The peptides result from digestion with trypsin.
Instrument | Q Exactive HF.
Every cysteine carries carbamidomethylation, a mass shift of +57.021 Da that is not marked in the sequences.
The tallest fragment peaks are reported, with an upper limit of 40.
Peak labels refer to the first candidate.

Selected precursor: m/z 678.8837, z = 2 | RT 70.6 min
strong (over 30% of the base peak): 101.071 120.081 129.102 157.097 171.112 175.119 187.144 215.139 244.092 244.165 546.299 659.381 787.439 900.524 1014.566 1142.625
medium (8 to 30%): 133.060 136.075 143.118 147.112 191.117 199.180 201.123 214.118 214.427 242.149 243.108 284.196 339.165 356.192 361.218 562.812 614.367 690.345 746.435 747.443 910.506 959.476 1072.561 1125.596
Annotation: y(1)+ +R 175.12 | y(3)+ +SV 361.22 | y(5)+ +GQ 546.30 | y(6)+ +I 659.38 | y(7)+ +Q 787.44 | y(8)+ +L 900.52 | y(9)+ +N 1014.57 | y(10)+ +Q 1142.63 | b(2)+ +TL 215.14 | y(10)-NH3+ 1125.60 | y(10)-H2O++ 562.81 | a(2)+ 187.14 | IG-CO internal 143.12 | IG internal 171.11 | LQ internal 242.15 | QN internal 243.11 | LQN internal 356.19 | immonium Q 101.07
Best hit: TLQNLQIGQSVR
Confidence: near certain
Other contenders: none found
PTMs: none
Calculated mass: 1355.7521 Da
Precursor mass error: +0.5 ppm
Share of listed intensity explained: 57%
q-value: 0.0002
Measured neutral mass: 1355.753 Da
Stretches of unproven order: T1-L2, G8-Q9, S10-V11